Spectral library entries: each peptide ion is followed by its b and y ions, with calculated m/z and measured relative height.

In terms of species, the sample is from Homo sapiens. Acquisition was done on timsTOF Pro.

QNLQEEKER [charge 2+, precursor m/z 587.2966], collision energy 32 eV
- 243.109|96.7 [b2+]
- 304.162|82.7 [y2+]
- 356.193|66.9 [b3+]
- 561.299|52.9 [y4+]
- 690.342|47.9 [y5+]
- 742.337|56.2 [b6+]
- 818.400|46.3 [y6+]
- 931.484|55.4 [y7+]
- 999.474|48.8 [b8+]
- 1045.527|100.0 [y8+]

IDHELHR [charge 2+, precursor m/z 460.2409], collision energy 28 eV
- 312.178|56.8 [y2+]
- 366.177|66.7 [b3+]
- 425.262|100.0 [y3+]
- 495.220|43.2 [b4+]
- 554.305|32.1 [y4+]
- 691.363|37.6 [y5+]
- 745.363|27.8 [b6+]
- 806.390|45.1 [y6+]

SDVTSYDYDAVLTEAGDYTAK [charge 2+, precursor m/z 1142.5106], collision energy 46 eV
- 319.198|61.7 [y3+]
- 482.261|94.8 [y4+]
- 654.309|57.4 [y6+]
- 725.346|50.4 [y7+]
- 768.305|100.0 [b7+]
- 854.389|88.7 [y8+]
- 955.437|48.7 [y9+]
- 1068.521|67.8 [y10+]
- 1117.432|17.4 [b10+]
- 1167.589|61.7 [y11+]
- 1216.500|34.8 [b11+]
- 1559.675|8.7 [b14+]

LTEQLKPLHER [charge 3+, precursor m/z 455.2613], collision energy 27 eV
- 304.162|32.1 [y2+]
- 441.220|17.4 [y3+]
- 472.240|19.9 [b4+]
- 510.801|22.8 [y8++]
- 554.305|24.1 [y4+]
- 575.322|23.6 [y9++]
- 625.846|46.4 [y10++]
- 651.357|100.0 [y5+]
- 779.452|49.7 [y6+]
- 892.536|21.0 [y7+]
- 1020.595|11.7 [y8+]

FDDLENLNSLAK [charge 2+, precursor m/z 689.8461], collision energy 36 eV
- 263.103|10.0 [b2+]
- 378.130|91.8 [b3+]
- 418.266|51.8 [y4+]
- 532.309|55.5 [y5+]
- 620.256|76.4 [b5+]
- 645.393|91.8 [y6+]
- 759.436|44.6 [y7+]
- 847.383|100.0 [b7+]
- 888.479|50.0 [y8+]
- 1001.563|70.9 [y9+]
- 1116.589|46.4 [y10+]
- 1231.616|21.8 [y11+]

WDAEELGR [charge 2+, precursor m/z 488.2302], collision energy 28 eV
- 232.140|48.1 [y2+]
- 302.114|36.7 [b2+]
- 345.224|77.8 [y3+]
- 474.267|7.0 [y4+]
- 603.310|75.9 [y5+]
- 674.347|45.6 [y6+]
- 789.374|100.0 [y7+]

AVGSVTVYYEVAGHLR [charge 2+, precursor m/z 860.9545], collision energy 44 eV
- 425.262|34.4 [y3+]
- 515.282|100.0 [b6+]
- 553.320|35.4 [y5+]
- 614.351|65.6 [b7+]
- 652.389|37.5 [y6+]
- 781.432|5.2 [y7+]
- 944.495|45.3 [y8+]
- 1069.520|30.7 [b10+]
- 1107.558|74.0 [y9+]
- 1206.627|33.9 [y10+]
- 1307.674|22.9 [y11+]
- 1406.743|28.6 [y12+]
- 1493.775|33.3 [y13+]

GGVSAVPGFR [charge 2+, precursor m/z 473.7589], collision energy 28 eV
- 301.151|87.3 [b4+]
- 372.188|100.0 [b5+]
- 379.209|53.2 [y3+]
- 476.262|74.5 [y4+]
- 575.330|90.4 [y5+]
- 646.367|96.8 [y6+]
- 733.399|87.3 [y7+]

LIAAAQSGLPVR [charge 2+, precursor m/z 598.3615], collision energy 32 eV
- 227.175|64.6 [b2+]
- 298.213|24.4 [b3+]
- 369.250|68.3 [b4+]
- 371.240|31.3 [y3+]
- 484.324|24.8 [y4+]
- 541.346|40.6 [y5+]
- 568.345|30.1 [b6+]
- 628.378|75.6 [y6+]
- 655.377|56.1 [b7+]
- 756.436|48.4 [y7+]
- 825.483|44.3 [b9+]
- 827.473|48.8 [y8+]
- 898.510|48.0 [y9+]
- 969.548|100.0 [y10+]

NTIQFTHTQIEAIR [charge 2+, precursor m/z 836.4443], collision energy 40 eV
- 488.283|52.6 [y4+]
- 604.309|29.5 [b5+]
- 705.357|54.5 [b6+]
- 729.425|44.2 [y6+]
- 830.473|63.5 [y7+]
- 842.416|35.3 [b7+]
- 943.463|57.0 [b8+]
- 967.532|7.0 [y8+]
- 1068.580|100.0 [y9+]
- 1215.648|42.3 [y10+]
- 1343.707|76.9 [y11+]

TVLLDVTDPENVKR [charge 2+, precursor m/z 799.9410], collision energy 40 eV
- 314.207|62.6 [b3+]
- 427.292|38.9 [b4+]
- 542.318|68.4 [b5+]
- 641.387|27.9 [b6+]
- 645.368|28.4 [y5+]
- 742.421|11.6 [y6+]
- 742.435|90.0 [b7+]
- 857.448|49.5 [y7+]
- 857.461|40.0 [b8+]
- 958.495|100.0 [y8+]
- 1057.564|41.6 [y9+]
- 1172.591|29.5 [y10+]
- 1285.675|46.3 [y11+]
- 1398.759|51.6 [y12+]

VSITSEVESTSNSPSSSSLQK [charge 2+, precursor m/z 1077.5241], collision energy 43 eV
- 475.287|48.6 [y4+]
- 617.314|51.4 [b6+]
- 649.352|87.2 [y6+]
- 716.383|100.0 [b7+]
- 736.384|62.4 [y7+]
- 833.436|46.8 [y8+]
- 845.425|44.0 [b8+]
- 920.468|17.4 [y9+]
- 932.457|33.0 [b9+]
- 1033.505|69.7 [b10+]
- 1034.511|56.0 [y10+]
- 1121.543|58.7 [y11+]
- 1222.591|20.2 [y12+]
- 1309.623|66.1 [y13+]
- 1321.612|67.0 [b13+]
- 1438.666|66.1 [y14+]
- 1537.734|52.3 [y15+]
- 1679.761|46.8 [b17+]

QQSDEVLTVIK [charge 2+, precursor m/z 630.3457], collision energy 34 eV
- 257.124|27.6 [b2+]
- 260.197|50.2 [y2+]
- 359.265|25.3 [y3+]
- 460.313|100.0 [y4+]
- 573.397|41.6 [y5+]
- 588.226|40.8 [b5+]
- 672.465|58.0 [y6+]
- 687.294|16.7 [b6+]
- 800.378|26.1 [b7+]
- 801.508|42.8 [y7+]
- 916.535|34.6 [y8+]
- 1003.567|46.7 [y9+]
- 1131.626|8.9 [y10+]

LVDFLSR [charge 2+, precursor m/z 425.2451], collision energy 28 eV
- 262.151|9.0 [y2+]
- 375.235|34.0 [y3+]
- 522.303|19.1 [y4+]
- 637.330|100.0 [y5+]
- 736.399|37.1 [y6+]